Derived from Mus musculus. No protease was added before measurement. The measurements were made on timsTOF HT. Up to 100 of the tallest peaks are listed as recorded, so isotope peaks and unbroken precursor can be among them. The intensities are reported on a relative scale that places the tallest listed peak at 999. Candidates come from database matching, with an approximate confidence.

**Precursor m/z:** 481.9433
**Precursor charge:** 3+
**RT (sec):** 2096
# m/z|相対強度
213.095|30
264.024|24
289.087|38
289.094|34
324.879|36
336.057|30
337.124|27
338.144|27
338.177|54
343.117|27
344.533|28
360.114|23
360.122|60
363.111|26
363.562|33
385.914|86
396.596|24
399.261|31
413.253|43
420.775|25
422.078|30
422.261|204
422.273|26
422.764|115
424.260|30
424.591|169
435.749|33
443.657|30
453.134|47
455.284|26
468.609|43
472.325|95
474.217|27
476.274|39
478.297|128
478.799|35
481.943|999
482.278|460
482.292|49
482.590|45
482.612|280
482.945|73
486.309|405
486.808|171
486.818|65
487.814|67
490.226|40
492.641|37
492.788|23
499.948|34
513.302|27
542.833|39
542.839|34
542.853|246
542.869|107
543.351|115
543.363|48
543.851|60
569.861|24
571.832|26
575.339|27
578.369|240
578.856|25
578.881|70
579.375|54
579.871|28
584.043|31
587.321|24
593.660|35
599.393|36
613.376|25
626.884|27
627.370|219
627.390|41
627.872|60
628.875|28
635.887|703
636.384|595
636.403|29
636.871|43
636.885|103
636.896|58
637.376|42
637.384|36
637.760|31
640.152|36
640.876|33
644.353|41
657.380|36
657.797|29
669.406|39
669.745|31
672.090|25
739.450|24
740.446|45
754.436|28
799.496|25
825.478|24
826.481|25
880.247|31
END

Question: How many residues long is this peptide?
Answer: Residue count: 13.

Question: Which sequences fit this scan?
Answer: [+42.0106]-MDALKSAGRALIR (very high)

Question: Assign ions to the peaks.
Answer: 289.087 = b2; 360.122 = b3; 385.914 = y11^3; 413.253 = y8-H2O^2; 422.261 = y8^2; 422.764 = y8^2 iso1; 424.260 = y12^3; 472.325 = y4; 476.274 = precursor-NH3^3; 481.943 = precursor^3; 482.278 = precursor^3 iso1; 482.612 = precursor^3 iso2; 482.945 = precursor^3 iso3; 486.309 = y9^2; 486.808 = y9^2 iso1; 542.853 = y10^2; 543.351 = y10^2 iso1; 543.851 = y10^2 iso2; 569.861 = y11-NH3^2; 578.369 = y11^2; 626.884 = y12-H2O^2; 627.370 = y12-NH3^2; 627.390 = y12-H2O^2 iso1; 627.872 = y12-NH3^2 iso1; 635.887 = y12^2; 636.384 = y12^2 iso1; 636.885 = y12^2 iso2; 637.384 = y12^2 iso3; 739.450 = y7-NH3; 826.481 = y8-NH3